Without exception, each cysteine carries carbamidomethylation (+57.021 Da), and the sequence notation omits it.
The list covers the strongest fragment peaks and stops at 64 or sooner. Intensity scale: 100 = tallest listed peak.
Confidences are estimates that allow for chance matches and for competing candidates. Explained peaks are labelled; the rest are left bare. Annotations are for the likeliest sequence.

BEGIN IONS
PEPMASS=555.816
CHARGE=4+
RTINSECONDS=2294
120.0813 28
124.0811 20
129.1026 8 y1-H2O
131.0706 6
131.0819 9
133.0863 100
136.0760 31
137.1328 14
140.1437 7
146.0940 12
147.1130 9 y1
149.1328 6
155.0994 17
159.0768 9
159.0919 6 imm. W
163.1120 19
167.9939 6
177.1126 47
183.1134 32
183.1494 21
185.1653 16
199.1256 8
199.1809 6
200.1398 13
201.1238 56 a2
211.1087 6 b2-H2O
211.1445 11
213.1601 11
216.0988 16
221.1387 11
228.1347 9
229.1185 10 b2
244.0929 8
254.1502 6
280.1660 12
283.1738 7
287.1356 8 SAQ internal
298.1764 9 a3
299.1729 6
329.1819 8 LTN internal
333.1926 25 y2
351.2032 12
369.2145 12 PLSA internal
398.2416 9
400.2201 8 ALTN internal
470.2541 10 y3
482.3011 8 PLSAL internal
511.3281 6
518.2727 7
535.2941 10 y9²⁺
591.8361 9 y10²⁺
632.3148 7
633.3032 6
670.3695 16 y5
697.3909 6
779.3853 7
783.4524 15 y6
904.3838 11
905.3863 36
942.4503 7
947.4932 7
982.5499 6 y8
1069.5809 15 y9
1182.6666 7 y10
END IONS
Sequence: EVPLSALTNILSAQLISHWK, probability 0.90
Chemical formula: C102H166N26O29
Share of listed intensity explained: 29%
Bond coverage: 9 of 19
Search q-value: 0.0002
From protein: Plasminogen activator inhibitor 1 (SERPINE1, P05121)
Residues: 267-286
Observed mass: 2219.235 Da
Order taken from the database: E1-V2, P3-I10, A13-Q14, I16-S17

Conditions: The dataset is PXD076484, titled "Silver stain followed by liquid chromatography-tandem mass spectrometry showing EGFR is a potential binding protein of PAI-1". This sample is of Homo sapiens origin. Conditions of this sample: strain: Panc-1; material: pancreatic ductal adenocarcinoma cells; treatment: pull-down with bait Flag-PAI-1; extract: anti-Flag immunoprecipitate. Protein cleavage by trypsin. These are HCD spectra acquired on Q Exactive Plus.